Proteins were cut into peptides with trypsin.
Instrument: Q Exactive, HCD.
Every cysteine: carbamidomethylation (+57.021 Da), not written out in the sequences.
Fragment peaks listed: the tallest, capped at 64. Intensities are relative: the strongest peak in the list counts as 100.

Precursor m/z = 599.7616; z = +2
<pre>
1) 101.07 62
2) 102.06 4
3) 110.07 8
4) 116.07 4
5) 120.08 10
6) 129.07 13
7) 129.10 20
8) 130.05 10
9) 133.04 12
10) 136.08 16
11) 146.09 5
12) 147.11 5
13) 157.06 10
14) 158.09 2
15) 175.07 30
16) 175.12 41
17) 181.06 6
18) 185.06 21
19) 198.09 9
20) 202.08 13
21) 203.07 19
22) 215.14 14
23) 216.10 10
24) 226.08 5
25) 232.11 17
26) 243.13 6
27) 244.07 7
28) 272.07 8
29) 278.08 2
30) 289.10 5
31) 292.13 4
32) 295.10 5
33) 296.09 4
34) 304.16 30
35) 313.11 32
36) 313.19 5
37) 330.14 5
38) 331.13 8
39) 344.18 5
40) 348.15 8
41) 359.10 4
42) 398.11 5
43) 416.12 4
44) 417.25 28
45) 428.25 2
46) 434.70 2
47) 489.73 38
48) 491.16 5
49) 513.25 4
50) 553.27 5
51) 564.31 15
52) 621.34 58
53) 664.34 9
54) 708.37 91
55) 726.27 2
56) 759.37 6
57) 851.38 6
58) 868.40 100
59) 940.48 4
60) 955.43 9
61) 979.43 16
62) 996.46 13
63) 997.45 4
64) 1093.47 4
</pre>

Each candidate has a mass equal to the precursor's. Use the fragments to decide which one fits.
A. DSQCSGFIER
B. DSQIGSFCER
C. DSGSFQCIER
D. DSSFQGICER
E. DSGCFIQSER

Best fit: A

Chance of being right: 0.99
Fragment ions:
101.07  Imm-Q
102.06  Imm-E
120.08  Imm-F
133.04  Imm-C(cam)
158.09  y1-NH3
175.07  a2
175.12  y1
185.06  b2-H2O
198.09  internal SQ-H2O
203.07  b2
215.14  internal IE-CO
216.10  internal SQ
243.13  internal IE
289.10  internal QC
292.13  internal SGF
304.16  y2
313.11  b3-H2O
331.13  b3
417.25  y3
434.70  y7++
489.73  y8-H2O++
491.16  b4
564.31  y4
621.34  y5
708.37  y6
851.38  y7-NH3
868.40  y7
979.43  y8-NH3
996.46  y8